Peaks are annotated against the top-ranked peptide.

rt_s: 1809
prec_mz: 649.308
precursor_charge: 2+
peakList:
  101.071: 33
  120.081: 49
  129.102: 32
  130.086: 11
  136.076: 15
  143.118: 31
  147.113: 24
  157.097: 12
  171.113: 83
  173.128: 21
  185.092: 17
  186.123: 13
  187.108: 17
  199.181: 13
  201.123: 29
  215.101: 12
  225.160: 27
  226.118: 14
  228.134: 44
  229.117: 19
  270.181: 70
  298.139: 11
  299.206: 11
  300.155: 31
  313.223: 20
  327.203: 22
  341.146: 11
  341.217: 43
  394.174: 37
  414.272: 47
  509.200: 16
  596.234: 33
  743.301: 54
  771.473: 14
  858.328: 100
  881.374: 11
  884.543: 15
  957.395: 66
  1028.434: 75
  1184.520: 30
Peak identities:
| m/z | ion |
|---|---|
| 120.081 | F immonium |
| 129.102 | y1-H2O |
| 130.086 | y1-NH3 |
| 143.118 | a2 |
| 147.113 | y1 |
| 157.097 | int GV |
| 171.113 | b2 |
| 187.108 | int VD-CO |
| 215.101 | int VD |
| 228.134 | int GVA |
| 270.181 | b3 |
| 313.223 | a4 |
| 327.203 | int GVAV |
| 341.217 | b4 |
| 394.174 | y3 |
| 509.200 | y4 |
| 596.234 | y5 |
| 743.301 | y6 |
| 858.328 | y7 |
| 957.395 | y8 |
| 1028.434 | y9 |
| 1184.520 | y11 |
Peptide: IGVAVDFSDC[Carbamidomethyl]SK (firm, 99%)
Modifications: carbamidomethylation on C10
Molecular formula: C55H88N14O20S
Theoretical neutral mass: 1296.6020 Da
Backbone bonds with an ion: 10 of 11
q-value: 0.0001
Organism: Arabidopsis thaliana
Neutral mass: 1296.601 Da
Order taken from the database: C10-S11

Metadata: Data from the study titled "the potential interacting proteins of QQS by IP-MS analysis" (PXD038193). The material is from Arabidopsis thaliana. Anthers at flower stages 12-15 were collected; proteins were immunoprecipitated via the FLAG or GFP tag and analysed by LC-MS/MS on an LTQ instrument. The sample: material: anthers; time: flower stage 12-15; genotype: QQS overexpression (35S:QQS-GFP); extract: anti-GFP immunoprecipitation. The digesting enzyme was trypsin. Recorded with HCD fragmentation (instrument: LTQ).